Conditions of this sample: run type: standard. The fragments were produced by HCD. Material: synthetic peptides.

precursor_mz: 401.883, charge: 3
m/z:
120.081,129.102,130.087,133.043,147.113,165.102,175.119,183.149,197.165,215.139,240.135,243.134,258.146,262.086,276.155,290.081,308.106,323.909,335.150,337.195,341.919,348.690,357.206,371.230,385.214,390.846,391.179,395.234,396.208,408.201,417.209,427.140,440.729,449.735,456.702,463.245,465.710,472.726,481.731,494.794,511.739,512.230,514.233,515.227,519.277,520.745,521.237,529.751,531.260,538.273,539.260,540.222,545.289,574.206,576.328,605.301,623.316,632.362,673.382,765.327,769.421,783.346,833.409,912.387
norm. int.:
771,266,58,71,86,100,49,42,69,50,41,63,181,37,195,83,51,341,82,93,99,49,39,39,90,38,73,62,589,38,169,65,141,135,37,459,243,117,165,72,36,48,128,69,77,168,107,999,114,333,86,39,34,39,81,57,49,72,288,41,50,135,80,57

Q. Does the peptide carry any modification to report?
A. Yes (carbamidomethylation on C4 and carbamidomethylation on C7).

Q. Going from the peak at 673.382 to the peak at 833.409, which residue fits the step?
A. Spacing 160.027 -> cysteine (C) with carbamidomethylation, residue mass 160.031.

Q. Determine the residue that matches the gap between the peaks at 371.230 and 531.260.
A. A gap of 160.030 fits cysteine (C) with carbamidomethylation, residue mass 160.031.

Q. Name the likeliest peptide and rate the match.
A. KIEC(cam)PIC(cam)RK (99%)

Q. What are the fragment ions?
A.
129.102 → y1-H2O
130.087 → y1-NH3
133.043 → imm(C(cam))
147.113 → y1
215.139 → int. IE-CO
243.134 → int. IE
262.086 → int. EC(cam)-CO
290.081 → int. EC(cam)
337.195 → y5^2
371.230 → b3
396.208 → parent-NH3^3
417.209 → y6^2
463.245 → y3
472.726 → y7-H2O^2
481.731 → y7^2
514.233 → b4-NH3
531.260 → b4
538.273 → y8^2
576.328 → y4
673.382 → y5
833.409 → y6
Likely interfering peptide: FC(cam)EHLKDEK, charge 3, m/z 402.53; its peaks: y2 276.155, b2 308.106, y3 391.179, y4 519.277, b4 574.206, y5 632.362, y6 769.421